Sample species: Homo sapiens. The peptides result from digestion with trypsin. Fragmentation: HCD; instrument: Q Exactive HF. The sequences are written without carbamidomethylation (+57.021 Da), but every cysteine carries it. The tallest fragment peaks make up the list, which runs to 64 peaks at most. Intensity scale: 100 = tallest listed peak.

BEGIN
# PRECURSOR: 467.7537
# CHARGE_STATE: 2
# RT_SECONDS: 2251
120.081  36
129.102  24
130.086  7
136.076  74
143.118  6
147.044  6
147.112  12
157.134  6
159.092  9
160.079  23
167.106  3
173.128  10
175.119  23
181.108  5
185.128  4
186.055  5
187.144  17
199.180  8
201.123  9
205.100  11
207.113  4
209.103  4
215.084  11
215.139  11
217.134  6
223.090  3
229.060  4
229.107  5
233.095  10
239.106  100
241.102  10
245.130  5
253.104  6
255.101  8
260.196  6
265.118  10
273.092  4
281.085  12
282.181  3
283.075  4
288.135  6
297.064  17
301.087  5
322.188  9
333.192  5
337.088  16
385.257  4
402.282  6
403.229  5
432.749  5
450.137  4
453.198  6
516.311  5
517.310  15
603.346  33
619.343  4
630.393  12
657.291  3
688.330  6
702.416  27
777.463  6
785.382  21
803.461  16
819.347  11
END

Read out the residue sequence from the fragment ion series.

With a charge of 2+, the precursor at m/z 467.7537 amounts to 933.493 Da as a neutral molecule.

Reading the y ions from the C-terminus, with water plus a proton (19.018) as the start:
y1 175.119: +156.101 = R
y3 403.229: +228.110 = a mass that would fit D + L/I, or E + V, or M + P
y4 516.311: +113.082 = L/I
y5 603.346: +87.035 = S
y6 702.416: +99.070 = V
y7 803.461: +101.045 = T
Subtract the last y ion from the whole peptide (MH+): 131.04 = M

That gives MTVSL[gap 228.110]R; these steps do not settle the rest. L = Leu or Ile.

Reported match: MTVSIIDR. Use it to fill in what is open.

ID accounts for the 228.110 gap (calc. 228.111).
Total: 933.495 Da calculated, 933.493 Da from the precursor.

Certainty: 0.99
Matched peaks:
y1	175.119
a2	205.100
b2-H2O	215.084
b2	233.095
y3	403.229
y4	516.311
y5	603.346
y6	702.416
y7	803.461